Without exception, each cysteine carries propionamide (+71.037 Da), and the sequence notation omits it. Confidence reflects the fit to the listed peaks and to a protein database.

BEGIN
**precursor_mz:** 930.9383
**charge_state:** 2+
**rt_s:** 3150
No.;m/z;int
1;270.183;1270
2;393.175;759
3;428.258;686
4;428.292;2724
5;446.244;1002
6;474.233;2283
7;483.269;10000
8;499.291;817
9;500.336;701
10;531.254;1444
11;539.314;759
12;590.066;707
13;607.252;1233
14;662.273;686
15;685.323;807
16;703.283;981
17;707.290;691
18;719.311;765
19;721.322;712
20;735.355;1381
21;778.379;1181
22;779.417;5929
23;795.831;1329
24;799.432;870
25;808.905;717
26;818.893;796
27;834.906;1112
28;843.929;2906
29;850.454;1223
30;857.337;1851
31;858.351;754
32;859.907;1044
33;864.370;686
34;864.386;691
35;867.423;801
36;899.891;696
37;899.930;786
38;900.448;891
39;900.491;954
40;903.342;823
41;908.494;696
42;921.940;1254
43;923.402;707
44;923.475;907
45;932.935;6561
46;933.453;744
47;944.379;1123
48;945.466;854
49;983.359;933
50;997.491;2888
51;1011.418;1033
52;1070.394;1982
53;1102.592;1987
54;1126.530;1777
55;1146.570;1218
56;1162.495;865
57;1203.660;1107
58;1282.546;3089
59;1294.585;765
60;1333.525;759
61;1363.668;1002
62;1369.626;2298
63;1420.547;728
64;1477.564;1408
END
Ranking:
- AAYSVGWEM[Oxidation]APAGAPGPGR	almost certain, 99%
Mods: oxidation on M9
Molecular formula: C82H121N23O25S
Calculated mass: 1859.8625 Da
Intensity explained: 39%
Bonds covered: 9 of 18
Source protein: Immunoglobulin superfamily member 8 (IGSF8, Q969P0)
Position in protein: 339-357
Taxon: Homo sapiens
Neutral mass: 1859.862 Da
Cleavage: one end was not made by the enzyme
Order not fixed by the main ion series: G6-W7, P11-A14, P15-R19
Marked peaks: 393.175 is b4, 474.233 is b5-H2O, 483.269 is y5, 531.254 is b6-H2O, 685.323 is y14^2, 735.355 is b7, 778.379 is y16^2, 779.417 is y9, 850.454 is y10, 859.907 is y17^2, 864.386 is b8, 921.940 is parent-H2O^2, 997.491 is y11, 1011.418 is b9, 1126.530 is y12, 1294.585 is y13-H2O, 1369.626 is y14

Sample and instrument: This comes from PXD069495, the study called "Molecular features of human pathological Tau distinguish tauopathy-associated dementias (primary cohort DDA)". Organism of origin: Homo sapiens. Sample details: material: cerebral cortex; clinical group: Alzheimer disease; extract: sarkosyl-insoluble fraction. Protein cleavage by trypsin. Instrument for these spectra: timsTOF Pro.